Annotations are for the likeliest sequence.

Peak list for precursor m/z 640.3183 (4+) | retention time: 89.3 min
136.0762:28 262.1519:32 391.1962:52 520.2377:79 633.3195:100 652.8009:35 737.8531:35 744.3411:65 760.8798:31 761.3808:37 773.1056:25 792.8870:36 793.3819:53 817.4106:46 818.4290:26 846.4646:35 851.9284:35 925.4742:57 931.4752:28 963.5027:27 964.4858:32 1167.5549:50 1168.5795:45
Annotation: 633.3195 y5 | 520.2377 y4 | 744.3411 b6 | 793.3819 y13-NH3++ | 391.1962 y3 | 1167.5549 y9 | 817.4106 b14++ | 761.3808 b13++ isotope | 792.8870 y13-H2O++ | 737.8531 y12++ | 652.8009 y10++ | 262.1519 y2 | 760.8798 b13++ | 136.0762 imm(Y)
Call: DKPQQM[Oxidation]IVQGIHELYELEESR
Confidence: confident
Mods: oxidation on M6; Precursor error: -1.6 ppm; Explained intensity: 69%; Measured neutral mass: 2557.244 Da; Order not fixed by the main ion series: D1-M6, I7-Q9, G10-I11, Y15-E16, S20-R21

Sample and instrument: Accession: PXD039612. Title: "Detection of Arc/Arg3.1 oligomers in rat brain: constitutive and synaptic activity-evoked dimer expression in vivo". organism=Rattus norvegicus. The protein sample was treated with trypsin for digestion. Instrument: Orbitrap Exploris 480; fragmentation: HCD.